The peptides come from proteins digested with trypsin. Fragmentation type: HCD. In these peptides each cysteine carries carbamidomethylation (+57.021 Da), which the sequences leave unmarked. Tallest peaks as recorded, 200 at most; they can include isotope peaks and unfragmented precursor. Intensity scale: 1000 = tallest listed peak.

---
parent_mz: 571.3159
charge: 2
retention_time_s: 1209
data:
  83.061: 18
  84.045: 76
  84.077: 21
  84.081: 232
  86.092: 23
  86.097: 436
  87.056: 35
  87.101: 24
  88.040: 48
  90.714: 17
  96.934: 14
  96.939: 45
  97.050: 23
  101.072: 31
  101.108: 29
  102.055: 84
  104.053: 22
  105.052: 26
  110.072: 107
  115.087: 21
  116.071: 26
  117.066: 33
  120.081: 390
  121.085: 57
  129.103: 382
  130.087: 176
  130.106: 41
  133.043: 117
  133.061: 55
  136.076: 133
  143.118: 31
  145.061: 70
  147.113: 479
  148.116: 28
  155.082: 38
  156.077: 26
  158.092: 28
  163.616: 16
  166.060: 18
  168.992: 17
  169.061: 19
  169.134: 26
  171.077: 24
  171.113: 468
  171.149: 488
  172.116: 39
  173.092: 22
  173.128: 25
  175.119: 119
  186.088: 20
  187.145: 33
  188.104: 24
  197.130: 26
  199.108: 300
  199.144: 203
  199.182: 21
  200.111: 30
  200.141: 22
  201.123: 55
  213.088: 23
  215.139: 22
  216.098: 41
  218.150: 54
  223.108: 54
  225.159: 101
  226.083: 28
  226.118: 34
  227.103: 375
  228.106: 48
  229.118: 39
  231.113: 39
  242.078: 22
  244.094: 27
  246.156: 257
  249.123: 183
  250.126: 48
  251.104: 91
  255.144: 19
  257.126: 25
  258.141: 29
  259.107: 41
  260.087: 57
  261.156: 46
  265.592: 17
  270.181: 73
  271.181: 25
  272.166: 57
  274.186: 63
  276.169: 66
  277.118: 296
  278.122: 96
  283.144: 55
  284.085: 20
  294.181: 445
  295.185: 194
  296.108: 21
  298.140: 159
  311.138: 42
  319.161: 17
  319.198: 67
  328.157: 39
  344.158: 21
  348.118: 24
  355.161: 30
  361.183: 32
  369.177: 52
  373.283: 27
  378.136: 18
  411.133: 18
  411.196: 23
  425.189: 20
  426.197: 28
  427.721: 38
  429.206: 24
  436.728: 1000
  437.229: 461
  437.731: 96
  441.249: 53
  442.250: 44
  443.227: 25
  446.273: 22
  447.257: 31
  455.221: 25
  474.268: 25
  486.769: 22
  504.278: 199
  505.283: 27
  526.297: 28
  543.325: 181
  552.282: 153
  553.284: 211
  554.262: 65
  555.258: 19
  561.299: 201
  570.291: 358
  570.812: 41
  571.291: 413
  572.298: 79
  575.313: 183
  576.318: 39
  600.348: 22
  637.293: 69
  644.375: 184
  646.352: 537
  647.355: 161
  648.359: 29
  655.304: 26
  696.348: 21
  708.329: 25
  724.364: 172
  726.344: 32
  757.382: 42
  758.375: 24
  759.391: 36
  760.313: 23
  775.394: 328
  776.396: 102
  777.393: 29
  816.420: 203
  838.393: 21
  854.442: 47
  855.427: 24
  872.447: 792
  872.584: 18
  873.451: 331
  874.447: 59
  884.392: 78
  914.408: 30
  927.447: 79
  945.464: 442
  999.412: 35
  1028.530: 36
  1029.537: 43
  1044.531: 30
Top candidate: IGVPEAAGQTAK [firm, 99%]
Modifications: none
Elemental formula: C49H84N14O17
Precursor error: +2.9 ppm
Intensity explained: 45%
Bond coverage: 11 of 11
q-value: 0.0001
Peak labels: 84.045 imm(E-18), 84.081 imm(K-17), 86.097 imm(L/I), 87.101 imm(L/I) iso1, 101.072 imm(Q), 101.108 imm(K), 102.055 imm(E), 129.103 y(1)-18, 130.087 y(1)-17, 130.106 y(1)-18 iso1, 143.118 a(2), 147.113 y(1), 148.116 y(1) iso1, 171.113 b(2), 172.116 b(2) iso1, 200.141 y(2)-18, 201.123 y(2)-17, 218.150 y(2), 257.126 int. AGQ, 270.181 b(3), 298.140 int. PEA, 319.198 y(3), 369.177 int. PEAA, 426.197 int. PEAAG, 427.721 y(9)-18^2+, 436.728 y(9)^2+, 437.229 y(9)^2+ iso1, 437.731 y(9)^2+ iso2, 447.257 y(4), 504.278 y(5), 505.283 y(5) iso1, 554.262 int. PEAAGQ, 575.313 y(6), 576.318 y(6) iso1, 646.352 y(7), 647.355 y(7) iso1, 648.359 y(7) iso2, 757.382 y(8)-18, 758.375 y(8)-17, 775.394 y(8), 776.396 y(8) iso1, 777.393 y(8) iso2, 854.442 y(9)-18, 855.427 y(9)-17, 872.447 y(9), 873.451 y(9) iso1, 874.447 y(9) iso2, 1028.530 y(11), 1029.537 y(11) iso1